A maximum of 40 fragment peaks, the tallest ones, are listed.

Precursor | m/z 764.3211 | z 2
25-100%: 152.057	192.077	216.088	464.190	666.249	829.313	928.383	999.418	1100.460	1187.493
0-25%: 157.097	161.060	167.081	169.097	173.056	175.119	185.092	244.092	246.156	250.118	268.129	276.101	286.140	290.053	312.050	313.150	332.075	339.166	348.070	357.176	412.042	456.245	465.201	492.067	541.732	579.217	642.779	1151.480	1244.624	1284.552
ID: GDAPSTAVYSDC[Carbamidomethyl]ER
Certainty: 99%
Modified residues: carbamidomethylation on C12; Chemical formula: C61H94N18O26S; Theoretical neutral mass: 1526.6307 Da; Mass error: -2.0 ppm; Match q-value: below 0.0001; From protein: DUF1643 domain-containing protein (SPO3838, Q5LLT3); Residues: 9-22; Taxon: Ruegeria pomeroyi; Order taken from the database: G1-D2, C12-E13
Fragment assignments:
ion	m/z
internal PS-CO	157.10
internal PS-H2O	167.08
internal AP	169.10
b2	173.06
y1	175.12
internal PS	185.09
b3	244.09
internal PST-H2O	268.13
internal PST	286.14
internal APST	357.18
internal PSTAV	456.25
y3	464.19
y9-H2O 2+	541.73
y4	579.22
y11 2+	642.78
y5	666.25
y6	829.31
y7	928.38
y8	999.42
y9	1100.46
y10	1187.49
y11	1284.55

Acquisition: Species in the dataset: Alteromonas macleodii and Ruegeria pomeroyi DSS-3. The sample: strain: DSS-3; material: cells; medium: glucose + acetate. Digestion was done with trypsin. The mass spectrometer was Orbitrap Fusion.